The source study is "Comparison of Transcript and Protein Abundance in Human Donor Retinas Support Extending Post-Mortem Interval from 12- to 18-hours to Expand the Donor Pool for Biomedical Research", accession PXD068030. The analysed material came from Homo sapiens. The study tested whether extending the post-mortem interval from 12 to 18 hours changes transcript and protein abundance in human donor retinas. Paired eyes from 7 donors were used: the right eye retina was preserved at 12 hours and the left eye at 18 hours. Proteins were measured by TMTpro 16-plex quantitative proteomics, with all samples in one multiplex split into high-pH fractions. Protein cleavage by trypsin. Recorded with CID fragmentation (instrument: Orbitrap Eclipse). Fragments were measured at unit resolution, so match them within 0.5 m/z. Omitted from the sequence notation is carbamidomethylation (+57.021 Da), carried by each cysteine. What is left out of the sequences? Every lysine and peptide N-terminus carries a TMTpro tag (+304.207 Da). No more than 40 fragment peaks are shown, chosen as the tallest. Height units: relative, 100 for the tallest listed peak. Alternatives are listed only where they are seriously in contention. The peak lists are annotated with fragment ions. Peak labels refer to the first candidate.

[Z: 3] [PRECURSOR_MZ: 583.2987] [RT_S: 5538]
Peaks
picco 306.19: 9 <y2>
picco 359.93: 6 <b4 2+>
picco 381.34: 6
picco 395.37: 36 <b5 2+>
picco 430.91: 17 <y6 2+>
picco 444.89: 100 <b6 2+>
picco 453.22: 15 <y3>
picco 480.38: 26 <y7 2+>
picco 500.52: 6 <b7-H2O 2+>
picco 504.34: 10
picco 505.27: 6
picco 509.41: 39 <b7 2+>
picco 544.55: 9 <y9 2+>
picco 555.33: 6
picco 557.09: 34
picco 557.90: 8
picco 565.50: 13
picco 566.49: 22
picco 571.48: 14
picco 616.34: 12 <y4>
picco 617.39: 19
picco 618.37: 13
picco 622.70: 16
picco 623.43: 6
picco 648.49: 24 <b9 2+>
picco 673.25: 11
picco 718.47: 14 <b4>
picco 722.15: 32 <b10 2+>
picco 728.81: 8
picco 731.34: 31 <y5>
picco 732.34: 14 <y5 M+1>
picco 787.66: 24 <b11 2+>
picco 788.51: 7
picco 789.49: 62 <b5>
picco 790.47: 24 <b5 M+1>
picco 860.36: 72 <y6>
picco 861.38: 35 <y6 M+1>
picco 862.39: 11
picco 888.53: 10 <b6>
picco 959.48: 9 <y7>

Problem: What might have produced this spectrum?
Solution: WLGGAVEDYFMR
Match probability: 0.99
Not ruled out: n/a